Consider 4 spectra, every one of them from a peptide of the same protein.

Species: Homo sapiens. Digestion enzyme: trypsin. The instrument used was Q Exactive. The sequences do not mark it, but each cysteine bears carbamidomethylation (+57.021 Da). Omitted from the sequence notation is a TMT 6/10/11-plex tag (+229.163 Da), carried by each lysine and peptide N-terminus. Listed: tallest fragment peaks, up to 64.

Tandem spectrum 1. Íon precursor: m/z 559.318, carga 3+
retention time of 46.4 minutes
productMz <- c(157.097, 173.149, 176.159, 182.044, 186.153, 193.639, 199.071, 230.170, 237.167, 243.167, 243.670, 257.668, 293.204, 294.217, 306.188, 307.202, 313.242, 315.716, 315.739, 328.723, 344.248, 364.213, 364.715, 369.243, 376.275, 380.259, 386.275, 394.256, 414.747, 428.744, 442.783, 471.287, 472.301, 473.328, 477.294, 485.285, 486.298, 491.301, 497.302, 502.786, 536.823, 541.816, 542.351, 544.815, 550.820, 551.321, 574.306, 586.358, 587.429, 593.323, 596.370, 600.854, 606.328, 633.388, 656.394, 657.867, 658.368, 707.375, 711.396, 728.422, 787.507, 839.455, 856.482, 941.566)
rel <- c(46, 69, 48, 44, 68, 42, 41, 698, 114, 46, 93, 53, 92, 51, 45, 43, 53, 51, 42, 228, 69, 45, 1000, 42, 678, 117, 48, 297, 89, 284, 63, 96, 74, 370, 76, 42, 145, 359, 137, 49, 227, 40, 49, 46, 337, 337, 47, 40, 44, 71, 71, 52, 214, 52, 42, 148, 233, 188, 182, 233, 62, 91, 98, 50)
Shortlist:
1. RQVDQLTN(deam)DK (near certain, 99%)
Ion assignments:
ion	m/z
b(1)(2+)	193.639
tag ion	230.170
b(2)(2+)	257.668
b(3)(2+)	307.202
b(4)(2+)	364.715
y(1)	376.275
b(5)(2+)	428.744
b(6)(2+)	485.285
y(2)	491.301
b(2)-NH3	497.302
b(8)(2+)	593.323
b(3)-NH3	596.370
y(3)	606.328
y(4)	707.375
b(4)-NH3	711.396
b(4)	728.422
b(5)-NH3	839.455
b(5)	856.482

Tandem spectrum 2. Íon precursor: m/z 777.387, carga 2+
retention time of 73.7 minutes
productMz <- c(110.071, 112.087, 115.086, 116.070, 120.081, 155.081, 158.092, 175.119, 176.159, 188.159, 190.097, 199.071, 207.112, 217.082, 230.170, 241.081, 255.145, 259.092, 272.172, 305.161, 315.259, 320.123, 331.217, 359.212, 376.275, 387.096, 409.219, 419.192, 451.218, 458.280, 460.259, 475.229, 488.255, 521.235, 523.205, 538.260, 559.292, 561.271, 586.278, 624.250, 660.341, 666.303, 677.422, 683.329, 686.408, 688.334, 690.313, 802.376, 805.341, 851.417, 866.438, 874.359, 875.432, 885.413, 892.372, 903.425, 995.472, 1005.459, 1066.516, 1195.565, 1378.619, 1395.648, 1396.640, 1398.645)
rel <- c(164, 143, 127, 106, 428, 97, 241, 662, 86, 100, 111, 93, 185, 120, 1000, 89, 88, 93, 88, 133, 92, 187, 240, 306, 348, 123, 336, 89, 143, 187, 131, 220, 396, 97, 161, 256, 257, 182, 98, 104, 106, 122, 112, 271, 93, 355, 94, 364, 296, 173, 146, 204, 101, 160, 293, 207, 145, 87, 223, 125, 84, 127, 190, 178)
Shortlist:
1. EEAENTLQ(deam)SFR (near certain, 99%)
Ion assignments:
ion	m/z
imm(R-NH3)	112.087
imm(F)	120.081
y(1)-NH3	158.092
y(1)	175.119
int Q(deam)S-H2O	199.071
int Q(deam)S	217.082
tag ion	230.170
y(2)-NH3	305.161
a(1)	331.217
b(1)	359.212
y(3)	409.219
a(2)	460.259
b(2)	488.255
y(4)-NH3	521.235
y(4)	538.260
b(3)	559.292
a(4)	660.341
b(4)	688.334
b(5)	802.376
y(7)	866.438
a(6)	875.432
b(6)-H2O	885.413
b(6)	903.425
y(8)	995.472
y(9)	1066.516
y(10)	1195.565

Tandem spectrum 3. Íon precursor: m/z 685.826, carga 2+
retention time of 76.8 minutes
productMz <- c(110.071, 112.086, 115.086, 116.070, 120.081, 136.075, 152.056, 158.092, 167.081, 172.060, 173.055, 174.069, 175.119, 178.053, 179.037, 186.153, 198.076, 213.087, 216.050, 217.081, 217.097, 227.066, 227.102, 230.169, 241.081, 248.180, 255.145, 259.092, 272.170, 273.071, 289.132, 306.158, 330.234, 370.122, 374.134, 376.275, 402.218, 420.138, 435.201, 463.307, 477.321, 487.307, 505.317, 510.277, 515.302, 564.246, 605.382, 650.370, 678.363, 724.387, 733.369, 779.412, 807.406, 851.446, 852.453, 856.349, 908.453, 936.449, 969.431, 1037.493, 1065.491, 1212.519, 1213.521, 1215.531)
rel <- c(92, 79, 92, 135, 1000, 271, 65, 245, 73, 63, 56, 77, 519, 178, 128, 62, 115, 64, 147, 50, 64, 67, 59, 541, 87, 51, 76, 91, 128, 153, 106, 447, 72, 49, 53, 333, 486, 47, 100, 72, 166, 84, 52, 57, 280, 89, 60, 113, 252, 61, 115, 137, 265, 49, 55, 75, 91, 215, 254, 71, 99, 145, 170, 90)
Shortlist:
1. GDLYEEEMR (near certain, 99%)
Ion assignments:
ion	m/z
imm(R-NH3)	112.086
imm(Y)	136.075
y(1)-NH3	158.092
y(1)	175.119
tag ion	230.169
y(2)-NH3	289.132
y(2)	306.158
b(2)	402.218
y(3)	435.201
a(3)	487.307
b(3)	515.302
y(4)	564.246
a(4)	650.370
b(4)	678.363
a(5)	779.412
b(5)	807.406
y(6)	856.349
a(6)	908.453
b(6)	936.449
y(7)	969.431
a(7)	1037.493
b(7)	1065.491

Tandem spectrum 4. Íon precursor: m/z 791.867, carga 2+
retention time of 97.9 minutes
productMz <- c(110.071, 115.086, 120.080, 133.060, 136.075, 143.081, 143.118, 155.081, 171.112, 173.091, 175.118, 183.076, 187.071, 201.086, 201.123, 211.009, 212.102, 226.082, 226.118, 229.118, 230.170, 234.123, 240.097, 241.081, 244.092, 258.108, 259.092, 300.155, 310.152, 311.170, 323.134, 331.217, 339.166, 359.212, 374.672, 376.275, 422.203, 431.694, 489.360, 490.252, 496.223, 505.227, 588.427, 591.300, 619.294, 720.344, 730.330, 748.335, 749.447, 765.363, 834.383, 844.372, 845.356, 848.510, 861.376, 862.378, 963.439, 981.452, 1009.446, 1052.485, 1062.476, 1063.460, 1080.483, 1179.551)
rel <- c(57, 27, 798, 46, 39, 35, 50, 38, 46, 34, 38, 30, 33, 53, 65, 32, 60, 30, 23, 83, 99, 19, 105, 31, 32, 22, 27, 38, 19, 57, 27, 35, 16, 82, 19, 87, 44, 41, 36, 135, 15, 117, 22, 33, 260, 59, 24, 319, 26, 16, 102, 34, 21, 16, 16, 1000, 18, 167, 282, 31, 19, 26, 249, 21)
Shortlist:
1. EMEENFAVEAAN (near certain, 99%)
Ion assignments:
ion	m/z
int AA-CO	115.086
imm(F)	120.080
y(1)	133.060
int AA	143.081
int AV-CO	143.118
int AV	171.112
int EA-CO	173.091
int EA-H2O	183.076
y(2)-NH3	187.071
int EA	201.086
int VE-CO	201.123
int EN-H2O	226.082
int VE	229.118
tag ion	230.170
int EE-H2O	241.081
int EN	244.092
y(3)-NH3	258.108
int EE	259.092
int AVE	300.155
a(1)	331.217
b(1)	359.212
b(2)	490.252
a(3)	591.300
b(3)	619.294
a(4)	720.344
b(4)-H2O	730.330
b(4)	748.335
a(5)	834.383
b(5)-H2O	844.372
b(5)-NH3	845.356
b(5)	862.378
a(6)	981.452
b(6)	1009.446
a(7)	1052.485
b(7)-H2O	1062.476
b(7)-NH3	1063.460
b(7)	1080.483
b(8)	1179.551

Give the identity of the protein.
Vimentin (VIM, P08670).

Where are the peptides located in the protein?
GDLYEEEMR (147-155), RQVDQLTNDK (159-168), EEAENTLQSFR (197-207), EMEENFAVEAAN (346-357).

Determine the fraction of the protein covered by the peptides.
Coverage 9% (42/466 residues).